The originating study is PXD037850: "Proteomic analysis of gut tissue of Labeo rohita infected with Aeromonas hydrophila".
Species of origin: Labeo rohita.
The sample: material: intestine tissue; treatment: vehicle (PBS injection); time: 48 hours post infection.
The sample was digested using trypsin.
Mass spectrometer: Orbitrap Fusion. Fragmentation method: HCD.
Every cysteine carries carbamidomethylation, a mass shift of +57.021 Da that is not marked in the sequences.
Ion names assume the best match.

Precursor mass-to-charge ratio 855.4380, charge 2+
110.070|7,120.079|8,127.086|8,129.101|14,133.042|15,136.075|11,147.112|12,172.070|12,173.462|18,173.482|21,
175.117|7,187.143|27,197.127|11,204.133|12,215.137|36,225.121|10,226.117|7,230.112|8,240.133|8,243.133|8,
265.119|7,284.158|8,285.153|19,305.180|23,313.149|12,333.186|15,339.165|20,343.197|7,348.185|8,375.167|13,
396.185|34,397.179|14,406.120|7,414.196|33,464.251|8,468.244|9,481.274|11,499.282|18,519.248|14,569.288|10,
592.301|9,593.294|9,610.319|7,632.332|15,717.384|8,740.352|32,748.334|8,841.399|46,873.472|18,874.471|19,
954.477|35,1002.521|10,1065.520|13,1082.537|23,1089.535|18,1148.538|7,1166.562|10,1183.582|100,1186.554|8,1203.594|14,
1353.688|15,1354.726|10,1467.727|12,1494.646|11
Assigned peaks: 147.112: y1 +K, 204.133: y2 +G, 305.180: y3 +T, 468.244: y4 +Y, 569.288: y5 +T, 740.352: y7 +GN, 841.399: y8 +T, 954.477: y9 +L, 1082.537: y10 +Q, 1183.582: y11 +T, 592.301: y11 2+, 1353.688: y13 +GI, 1467.727: y14 +N, 243.133: b2 +EI, 414.196: b4 +NG, 129.101: y1-H2O, 1065.520: y10-NH3, 1166.562: y11-NH3, 225.121: b2-H2O, 339.165: b3-H2O, 396.185: b4-H2O, 610.319: b6-H2O, 215.137: a2, 172.070: internal NG, 230.112: internal TQ, 265.119: internal TY, 285.153: internal ING, 343.197: internal ITQ, 136.075: imm Y
First choice: EINGITQLTGNTYTGK (99%)
Mods: none
Molecular formula: C73H120N20O27
Monoisotopic mass: 1708.8632 Da
Mass error: -1.0 ppm
Intensity explained: 59%
Backbone bonds with an ion: 13 of 15
From protein: Collagen alpha-6(VI) chain (H4Q32_017381, A0ABQ8LZM1)
Taxon: Labeo rohita
Precursor neutral mass: 1708.861 Da
Order not fixed by the main ion series: E1-I2, G10-N11
Likely co-fragmented peptide: TICMNSEQILADGTR [z=2] - 175.117: y1, 333.186: y3, 375.167: b3, 519.248: y5, 632.332: y6, 873.472: y8, 1002.521: y9, 1203.594: y11